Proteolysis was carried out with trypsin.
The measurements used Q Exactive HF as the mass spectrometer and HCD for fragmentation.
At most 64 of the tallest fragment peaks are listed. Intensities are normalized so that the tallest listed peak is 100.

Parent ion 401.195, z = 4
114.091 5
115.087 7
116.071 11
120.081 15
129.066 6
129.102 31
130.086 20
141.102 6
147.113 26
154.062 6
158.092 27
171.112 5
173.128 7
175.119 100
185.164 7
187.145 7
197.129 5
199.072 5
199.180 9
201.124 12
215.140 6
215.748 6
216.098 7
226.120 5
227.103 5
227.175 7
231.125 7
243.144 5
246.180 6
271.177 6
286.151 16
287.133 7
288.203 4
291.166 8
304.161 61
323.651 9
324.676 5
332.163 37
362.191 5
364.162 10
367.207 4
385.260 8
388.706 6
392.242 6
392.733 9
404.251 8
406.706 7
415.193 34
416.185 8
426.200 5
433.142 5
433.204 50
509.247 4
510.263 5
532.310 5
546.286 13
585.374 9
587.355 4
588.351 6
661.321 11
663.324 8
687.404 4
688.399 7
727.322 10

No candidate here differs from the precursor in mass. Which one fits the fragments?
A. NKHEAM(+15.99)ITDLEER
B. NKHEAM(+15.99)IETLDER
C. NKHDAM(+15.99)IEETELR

A, which is NKHEAM(+15.99)ITDLEER. Matched b and y ions stand at 9 for A, 6 for B and 3 for C.

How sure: very high
Interpreted peaks:
mz,ion
175.119,y1
304.161,y2
433.204,y3
332.163,internal AM(+15.99)I
415.193,y3-H2O
158.092,y1-NH3
286.151,y2-H2O
546.286,y4
661.321,y5
364.162,b6++
727.322,b6
416.185,y3-NH3
663.324,b6-CH4SO
287.133,y2-NH3
187.145,internal IT-CO
215.140,internal IT
226.120,b2-NH3
197.129,internal IT-H2O
362.191,b3-H2O
243.144,b2
509.247,b4